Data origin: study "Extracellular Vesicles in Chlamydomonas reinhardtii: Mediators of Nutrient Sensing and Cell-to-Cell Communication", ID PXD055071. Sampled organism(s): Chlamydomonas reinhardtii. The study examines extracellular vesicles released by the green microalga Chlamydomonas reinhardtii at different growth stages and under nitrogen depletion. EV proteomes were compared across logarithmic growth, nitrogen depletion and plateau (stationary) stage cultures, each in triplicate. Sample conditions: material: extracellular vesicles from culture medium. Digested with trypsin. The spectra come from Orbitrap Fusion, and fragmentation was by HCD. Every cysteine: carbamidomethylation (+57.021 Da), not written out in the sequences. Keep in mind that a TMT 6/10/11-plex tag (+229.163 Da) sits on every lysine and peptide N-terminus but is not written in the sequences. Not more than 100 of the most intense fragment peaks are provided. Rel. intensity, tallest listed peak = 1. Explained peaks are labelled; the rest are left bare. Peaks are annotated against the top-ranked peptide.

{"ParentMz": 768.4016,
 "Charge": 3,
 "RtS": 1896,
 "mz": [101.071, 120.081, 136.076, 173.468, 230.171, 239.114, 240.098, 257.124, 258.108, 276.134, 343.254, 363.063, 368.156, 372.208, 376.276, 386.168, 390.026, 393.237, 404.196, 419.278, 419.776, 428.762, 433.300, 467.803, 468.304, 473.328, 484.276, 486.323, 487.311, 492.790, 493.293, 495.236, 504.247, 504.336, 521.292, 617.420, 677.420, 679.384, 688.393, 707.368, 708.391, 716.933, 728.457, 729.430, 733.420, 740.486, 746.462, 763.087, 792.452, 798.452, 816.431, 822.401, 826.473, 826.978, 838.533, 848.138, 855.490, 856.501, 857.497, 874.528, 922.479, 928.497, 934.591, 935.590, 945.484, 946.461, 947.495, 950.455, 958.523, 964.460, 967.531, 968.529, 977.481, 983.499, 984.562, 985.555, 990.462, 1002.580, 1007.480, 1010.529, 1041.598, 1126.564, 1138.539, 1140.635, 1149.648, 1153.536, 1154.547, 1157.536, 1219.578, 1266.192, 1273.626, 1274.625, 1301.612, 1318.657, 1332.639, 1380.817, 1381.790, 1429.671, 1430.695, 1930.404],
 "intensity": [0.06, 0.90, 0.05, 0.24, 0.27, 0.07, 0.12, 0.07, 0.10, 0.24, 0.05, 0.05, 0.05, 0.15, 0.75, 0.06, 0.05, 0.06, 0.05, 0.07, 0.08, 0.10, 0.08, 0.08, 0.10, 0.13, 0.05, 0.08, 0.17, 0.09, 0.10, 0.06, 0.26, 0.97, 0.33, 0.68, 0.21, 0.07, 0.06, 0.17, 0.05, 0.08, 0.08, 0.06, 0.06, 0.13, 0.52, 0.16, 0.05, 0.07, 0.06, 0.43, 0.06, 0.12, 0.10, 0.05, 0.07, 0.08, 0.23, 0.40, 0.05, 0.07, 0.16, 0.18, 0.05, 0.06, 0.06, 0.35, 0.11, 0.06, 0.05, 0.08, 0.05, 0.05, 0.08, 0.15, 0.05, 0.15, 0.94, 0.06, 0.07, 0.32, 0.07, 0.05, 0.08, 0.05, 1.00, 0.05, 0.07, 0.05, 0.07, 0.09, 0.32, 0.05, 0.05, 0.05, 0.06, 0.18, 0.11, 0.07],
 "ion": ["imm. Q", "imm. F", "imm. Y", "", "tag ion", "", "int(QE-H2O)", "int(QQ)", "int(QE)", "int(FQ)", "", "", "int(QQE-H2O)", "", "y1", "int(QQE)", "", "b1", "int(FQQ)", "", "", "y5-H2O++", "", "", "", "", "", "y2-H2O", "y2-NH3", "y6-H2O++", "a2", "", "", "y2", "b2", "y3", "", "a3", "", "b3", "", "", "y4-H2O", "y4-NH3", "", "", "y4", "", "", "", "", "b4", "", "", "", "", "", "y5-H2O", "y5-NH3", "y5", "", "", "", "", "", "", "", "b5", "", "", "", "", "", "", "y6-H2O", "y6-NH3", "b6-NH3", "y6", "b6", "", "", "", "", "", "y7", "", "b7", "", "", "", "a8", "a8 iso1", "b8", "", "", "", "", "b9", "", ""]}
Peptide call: YQWDQGFFQQEIQK 0.99
Elemental formula: C102[13C]8H157N23[15N]2O29
Monoisotopic mass: 2302.1788 Da
Error: +1.8 ppm
Intensity explained: 68%
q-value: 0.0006